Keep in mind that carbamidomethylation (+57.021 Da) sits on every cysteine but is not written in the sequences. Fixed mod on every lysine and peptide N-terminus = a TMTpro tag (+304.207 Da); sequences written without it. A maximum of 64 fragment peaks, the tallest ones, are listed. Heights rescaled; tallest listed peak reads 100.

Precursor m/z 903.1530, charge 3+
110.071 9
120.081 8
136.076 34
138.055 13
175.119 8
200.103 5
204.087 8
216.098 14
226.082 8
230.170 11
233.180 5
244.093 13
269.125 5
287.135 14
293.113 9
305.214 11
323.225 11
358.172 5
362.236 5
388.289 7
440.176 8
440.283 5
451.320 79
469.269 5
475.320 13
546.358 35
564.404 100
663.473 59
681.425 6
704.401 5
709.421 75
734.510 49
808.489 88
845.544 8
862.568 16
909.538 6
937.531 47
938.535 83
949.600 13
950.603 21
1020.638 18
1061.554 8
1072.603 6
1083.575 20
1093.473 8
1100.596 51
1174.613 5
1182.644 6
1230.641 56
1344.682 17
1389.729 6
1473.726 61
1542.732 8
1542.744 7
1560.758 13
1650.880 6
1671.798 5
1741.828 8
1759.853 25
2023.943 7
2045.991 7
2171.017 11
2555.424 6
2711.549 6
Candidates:
1) GLAYVEYENESQASQAVLK 99%
Formula: C108[13C]14H193N25[15N]4O39 | Theoretical neutral mass: 2706.4362 Da | Precursor error: +0.4 ppm | Matched intensity: 62% | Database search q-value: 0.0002 | Protein: Spliceosome associated factor 3, U4/U6 recycling protein (Sart3, D3ZAS8) | Organism: Rattus norvegicus | Measured neutral mass: 2706.437 Da | Residues the ladder does not order: E8-Q12
Fragment annotation: 564.40 y2 | 808.49 b5 | 451.32 y1 | 709.42 b4 | 663.47 y3 | 1100.60 b7 | 734.51 y4 | 937.53 b6 | 546.36 b3 | 136.08 imm. Y | 1020.64 y7 | 862.57 y5 | 216.10 int SQ | 287.14 int SQA | 244.09 int EN | 949.60 y6 | 475.32 b2 | 305.21 cleaved tag | 293.11 int EY | 1741.83 b13-NH3 | 1542.73 b11-NH3 | 845.54 y5-NH3 | 226.08 int EN-H2O | 1072.60 a7 | 681.43 a4 | 909.54 a6 | 200.10 int QA | 362.24 b1 | 358.17 int ASQA | 269.13 int SQA-H2O

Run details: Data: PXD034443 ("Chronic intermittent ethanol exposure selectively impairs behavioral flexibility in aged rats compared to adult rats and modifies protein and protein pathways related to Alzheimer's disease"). Source species: Rattus norvegicus. Recorded for this sample: material: hippocampus; time: young adult (8 weeks old at start); tmt mix: ethanol gavage and water gavage rats; fraction: 22. The proteins were cleaved with trypsin. Instrument for these spectra: Q Exactive HF.